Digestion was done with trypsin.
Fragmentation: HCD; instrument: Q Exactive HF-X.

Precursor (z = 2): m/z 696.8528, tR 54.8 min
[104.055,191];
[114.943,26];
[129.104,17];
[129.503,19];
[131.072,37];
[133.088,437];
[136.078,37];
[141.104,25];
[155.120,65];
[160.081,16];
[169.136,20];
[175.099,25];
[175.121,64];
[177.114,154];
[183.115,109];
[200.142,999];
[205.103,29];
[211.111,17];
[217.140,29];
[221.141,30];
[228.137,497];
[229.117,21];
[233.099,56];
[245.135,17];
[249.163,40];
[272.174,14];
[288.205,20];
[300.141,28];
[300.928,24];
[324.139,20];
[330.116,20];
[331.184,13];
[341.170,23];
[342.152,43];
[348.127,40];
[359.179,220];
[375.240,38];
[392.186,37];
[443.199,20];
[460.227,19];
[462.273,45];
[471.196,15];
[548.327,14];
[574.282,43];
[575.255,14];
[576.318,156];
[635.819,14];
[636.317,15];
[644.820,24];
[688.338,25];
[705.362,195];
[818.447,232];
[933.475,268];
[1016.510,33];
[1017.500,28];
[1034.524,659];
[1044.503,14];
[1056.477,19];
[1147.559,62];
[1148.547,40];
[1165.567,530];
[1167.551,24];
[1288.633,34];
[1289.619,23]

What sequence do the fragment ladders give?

At charge 2+, a precursor m/z of 696.8528 gives a neutral mass of 1391.691 Da.

For the y series, read from the C-terminus and start from water plus a proton (19.018):
y1 175.121: +156.103 = R
y2 288.205: +113.084 = L/I
y3 375.240: +87.035 = S
y4 462.273: +87.033 = S
y5 576.318: +114.045 = N
y6 705.362: +129.044 = E
y7 818.447: +113.085 = L/I
y8 933.475: +115.028 = D
y9 1034.524: +101.049 = T
y10 1165.567: +131.043 = M
MH+ - last y ion: 227.13 = perhaps A + R, or L/I + N, or Q + V (order unknown)

Stepping through the b ions from the N-terminus, beginning from a proton (1.007):
b2 228.137: +227.130 = perhaps A + R, or L/I + N, or Q + V (order unknown)
b3 359.179: +131.042 = M
b4 460.227: +101.048 = T
b5 575.255: +115.028 = D
b6 688.338: +113.083 = L/I

Sequence with mass gaps: [227.130 Da]MTDLENSSLR. L is written for L/I.

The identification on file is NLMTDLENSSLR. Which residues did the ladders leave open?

The gap of 227.130 is NL, calculated 227.127.
Its calculated mass is 1391.671 Da, and the precursor gives 1391.691.

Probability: 0.99
Annotated peaks: y1 (175.121); y2 (288.205); y3 (375.240); y4 (462.273); y5 (576.318); y6 (705.362); y7 (818.447); y8 (933.475); y9 (1034.524); y10 (1165.567); b2 (228.137); b3 (359.179); b4 (460.227); b5 (575.255); b6 (688.338); y9-H2O (1016.510); y9-NH3 (1017.500); y10-H2O (1147.559); y10-NH3 (1148.547); y10-H2O++ (574.282); b2-NH3 (211.111); b3-H2O (341.170); b3-NH3 (342.152); b4-NH3 (443.199); a2 (200.142); a3 (331.184); int MT-CO (205.103); int LM-CO (217.140); int MT (233.099); int LM (245.135); int MTD-H2O (330.116); int MTD (348.127); Imm-M (104.055)